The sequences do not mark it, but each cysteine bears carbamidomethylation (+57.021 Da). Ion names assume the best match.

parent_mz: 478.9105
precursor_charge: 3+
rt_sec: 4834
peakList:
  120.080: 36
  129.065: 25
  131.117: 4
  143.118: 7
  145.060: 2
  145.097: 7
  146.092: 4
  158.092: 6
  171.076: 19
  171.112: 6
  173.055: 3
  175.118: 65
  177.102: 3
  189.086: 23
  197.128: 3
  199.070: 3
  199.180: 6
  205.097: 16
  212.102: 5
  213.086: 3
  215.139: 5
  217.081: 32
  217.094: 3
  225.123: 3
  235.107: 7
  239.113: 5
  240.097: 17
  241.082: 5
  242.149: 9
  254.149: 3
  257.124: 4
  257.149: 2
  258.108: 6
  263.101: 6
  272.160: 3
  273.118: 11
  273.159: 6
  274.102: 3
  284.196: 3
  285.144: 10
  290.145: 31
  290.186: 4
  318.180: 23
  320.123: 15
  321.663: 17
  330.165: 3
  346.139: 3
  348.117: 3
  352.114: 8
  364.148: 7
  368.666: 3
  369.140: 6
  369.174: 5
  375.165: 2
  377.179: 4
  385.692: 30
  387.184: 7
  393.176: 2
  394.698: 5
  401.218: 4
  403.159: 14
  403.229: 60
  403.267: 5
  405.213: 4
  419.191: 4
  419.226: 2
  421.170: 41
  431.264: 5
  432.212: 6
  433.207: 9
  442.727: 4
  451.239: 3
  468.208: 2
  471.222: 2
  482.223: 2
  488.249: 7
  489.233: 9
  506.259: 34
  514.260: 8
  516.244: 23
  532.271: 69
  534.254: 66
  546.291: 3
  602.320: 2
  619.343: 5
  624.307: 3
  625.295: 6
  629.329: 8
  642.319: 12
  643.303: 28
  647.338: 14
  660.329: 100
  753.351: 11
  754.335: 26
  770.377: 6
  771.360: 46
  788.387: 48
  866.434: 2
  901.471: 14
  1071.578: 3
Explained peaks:
ion	m/z
y1 +R	175.12
y2 +D	290.15
y3 +L	403.23
y4 +E	532.27
y5 +Q	660.33
y6 +Q	788.39
y6^2	394.70
y7 +I	901.47
y7^2	451.24
y9 +GL	1071.58
b2 +TD	217.08
b3 +F	364.15
b4 +G	421.17
b5 +L	534.25
b6 +I	647.34
y1-NH3	158.09
y2-NH3	273.12
y4-H2O	514.26
y5-H2O	642.32
y5-NH3	643.30
y5-H2O^2	321.66
y6-H2O	770.38
y6-NH3	771.36
y6-H2O^2	385.69
y7-NH3^2	442.73
b2-H2O	199.07
b3-H2O	346.14
b4-H2O	403.16
b5-H2O	516.24
b6-H2O	629.33
a2	189.09
a4	393.18
a5	506.26
a6	619.34
GL-CO internal	143.12
GL internal	171.11
FG-CO internal	177.10
FG internal	205.10
DF-CO internal	235.11
QE-H2O internal	240.10
IQ internal	242.15
QQ internal	257.12
QE internal	258.11
DF internal	263.10
GLI internal	284.20
FGL internal	318.18
DFG internal	320.12
FGLI internal	431.26
DFGL internal	433.21
Imm-F	120.08
Best candidate: TDFGLIQQELDR
Chance of being right: 0.99
Calculated mass: 1433.7151 Da
Precursor error: -3.7 ppm
Explained intensity: 79%
Protein: Uncharacterized protein (NVIE_022400, A0A060HSR2)
Residues: 79-90
Organism: Nitrososphaera viennensis
Neutral mass: 1433.710 Da

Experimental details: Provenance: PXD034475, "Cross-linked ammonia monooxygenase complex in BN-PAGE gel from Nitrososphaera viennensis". The origin of the sample is Nitrososphaera viennensis EN76. Sample conditions: strain: EN76; material: membrane protein complex (ammonia monooxygenase band); treatment: DSSO cross-linking; medium: freshwater medium with ammonium chloride and pyruvate, continuous culture; extract: DDM membrane extract, BN-PAGE band 7. The proteins had been digested by trypsin. For these measurements the instrument was Q Exactive HF and fragmentation was done by HCD.